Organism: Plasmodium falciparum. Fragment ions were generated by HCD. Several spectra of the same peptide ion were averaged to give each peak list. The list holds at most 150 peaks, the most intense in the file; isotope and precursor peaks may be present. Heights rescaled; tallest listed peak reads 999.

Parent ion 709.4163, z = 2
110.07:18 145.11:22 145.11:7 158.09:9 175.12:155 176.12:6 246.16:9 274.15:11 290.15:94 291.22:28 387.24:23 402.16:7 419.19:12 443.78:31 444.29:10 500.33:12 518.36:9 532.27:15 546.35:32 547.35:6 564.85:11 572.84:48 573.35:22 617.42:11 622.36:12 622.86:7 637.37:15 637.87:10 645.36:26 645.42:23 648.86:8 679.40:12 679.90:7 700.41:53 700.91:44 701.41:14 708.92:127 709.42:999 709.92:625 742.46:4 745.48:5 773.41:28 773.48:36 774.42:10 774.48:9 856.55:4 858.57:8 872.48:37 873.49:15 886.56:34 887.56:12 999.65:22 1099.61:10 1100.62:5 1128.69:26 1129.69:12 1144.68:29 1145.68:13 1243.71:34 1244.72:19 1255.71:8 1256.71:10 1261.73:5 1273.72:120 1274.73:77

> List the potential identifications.
[+144.1021]-EK[+144.1021]VQLIEDR (prob. 99%)

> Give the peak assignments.
145.11 is cleaved tag; 158.09 is y1-NH3; 175.12 is y1; 176.12 is y1 M+1; 246.16 is a1; 274.15 is b1; 290.15 is y2; 387.24 is b4++; 402.16 is y3-NH3; 419.19 is y3; 443.78 is b5++; 444.29 is b5++ M+1; 500.33 is b6++; 518.36 is a2; 532.27 is y4; 546.35 is b2; 547.35 is b2 M+1; 564.85 is b7++; 572.84 is y8++; 573.35 is y8++ M+1; 617.42 is a3; 622.36 is b8++; 622.86 is b8++ M+1; 645.36 is y5; 645.42 is b3; 700.41 is precursor-H2O++; 700.91 is precursor-H2O++ M+1; 701.41 is precursor-H2O++ M+2; 709.42 is precursor++; 709.92 is precursor++ M+1; 745.48 is a4; 773.41 is y6; 773.48 is b4; 774.42 is y6 M+1; 774.48 is b4 M+1; 858.57 is a5; 872.48 is y7; 873.49 is y7 M+1; 886.56 is b5; 887.56 is b5 M+1; 999.65 is b6; 1128.69 is b7; 1129.69 is b7 M+1; 1144.68 is y8; 1145.68 is y8 M+1; 1243.71 is b8; 1244.72 is b8 M+1

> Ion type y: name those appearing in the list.
y1, y2, y3, y4, y5, y6, y7 and y8.

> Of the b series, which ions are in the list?
b1, b2, b3, b4, b5, b6, b7 and b8.